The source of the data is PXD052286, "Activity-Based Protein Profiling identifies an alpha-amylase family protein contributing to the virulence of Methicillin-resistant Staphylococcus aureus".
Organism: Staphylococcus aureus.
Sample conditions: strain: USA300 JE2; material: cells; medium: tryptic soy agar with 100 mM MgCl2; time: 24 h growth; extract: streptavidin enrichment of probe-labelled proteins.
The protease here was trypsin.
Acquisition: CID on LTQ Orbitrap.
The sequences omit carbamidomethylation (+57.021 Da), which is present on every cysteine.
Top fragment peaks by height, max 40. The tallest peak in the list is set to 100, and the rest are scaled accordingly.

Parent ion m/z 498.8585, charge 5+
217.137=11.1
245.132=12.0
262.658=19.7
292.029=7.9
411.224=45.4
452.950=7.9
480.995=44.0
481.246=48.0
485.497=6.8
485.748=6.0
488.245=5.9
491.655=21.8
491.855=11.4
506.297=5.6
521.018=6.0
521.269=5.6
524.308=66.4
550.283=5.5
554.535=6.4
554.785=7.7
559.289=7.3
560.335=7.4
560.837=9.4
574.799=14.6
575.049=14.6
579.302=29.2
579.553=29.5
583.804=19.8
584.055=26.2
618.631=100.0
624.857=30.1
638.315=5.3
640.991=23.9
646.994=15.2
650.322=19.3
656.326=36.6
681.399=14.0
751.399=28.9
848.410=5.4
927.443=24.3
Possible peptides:
- SAVDLPIHLHTHDTSGN(+0.98)GLLTYK	0.25
Measured neutral mass: 2489.256 Da
Annotation: y4^2+ at 262.658 | y3 at 411.224 | y4-18 at 506.297 | y4 at 524.308 | b18^3+ at 618.631 | b19^3+ at 656.326 | b18^2+ at 927.443